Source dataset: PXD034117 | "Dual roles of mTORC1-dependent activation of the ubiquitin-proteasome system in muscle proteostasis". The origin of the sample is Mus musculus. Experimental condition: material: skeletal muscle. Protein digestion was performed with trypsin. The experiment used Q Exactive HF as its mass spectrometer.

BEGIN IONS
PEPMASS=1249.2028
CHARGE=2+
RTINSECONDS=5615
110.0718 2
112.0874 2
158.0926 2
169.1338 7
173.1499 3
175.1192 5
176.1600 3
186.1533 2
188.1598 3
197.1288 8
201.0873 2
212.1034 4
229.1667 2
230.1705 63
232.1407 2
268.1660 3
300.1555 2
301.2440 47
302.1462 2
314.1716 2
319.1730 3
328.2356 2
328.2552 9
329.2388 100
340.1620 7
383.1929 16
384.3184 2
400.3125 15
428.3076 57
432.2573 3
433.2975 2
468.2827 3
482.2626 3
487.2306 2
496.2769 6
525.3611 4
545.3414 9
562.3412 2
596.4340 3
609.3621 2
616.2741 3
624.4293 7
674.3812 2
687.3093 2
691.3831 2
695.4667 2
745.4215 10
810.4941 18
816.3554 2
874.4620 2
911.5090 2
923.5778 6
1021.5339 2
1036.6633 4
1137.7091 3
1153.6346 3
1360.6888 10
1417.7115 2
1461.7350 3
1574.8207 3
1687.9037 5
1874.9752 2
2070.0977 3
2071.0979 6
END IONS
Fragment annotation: imm R-17 112.09; y1-17 158.09; int VP-28 169.13; y1 175.12; int VP 197.13; int EA 201.09; int PN 212.10; cleaved tag 230.17; y2 232.14; int PVA 268.17; int ADI 300.16; a1 301.24; y3-17 302.15; int AEL 314.17; y3 319.17; b1 329.24; int PNQ 340.16; int PVAD 383.19; a2 400.31; b2 428.31; y4 432.26; int PNQF 487.23; int PVADI 496.28; b3 525.36; y5 545.34; a4 596.43; int PVADII 609.36; int PNQFE 616.27; b4 624.43; y6 674.38; int PNQFEA 687.31; b5 695.47; y7 745.42; b6 810.49; y8 874.46; b7 923.58; y9 1021.53; b8 1036.66; b9 1137.71; y12 1360.69; y13 1461.74; y14 1574.82; y15 1687.90; y19 2070.10; y19+i 2071.10
Hits:
1. (+229.16)-VVPVADIITPNQFEAELLSGR [very high, 99%]
Modifications: a TMT 6/10/11-plex tag on the N-terminus
Chemical formula: C110[13C]4H186N27[15N]O34
Calculated monoisotopic mass: 2496.3791 Da
Share of listed intensity explained: 90%
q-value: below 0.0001
From protein: Pyridoxal kinase (Pdxk, Q8K183)
Position in protein: 140-160
Protein's organism: Mus musculus
Measured neutral mass: 2496.391 Da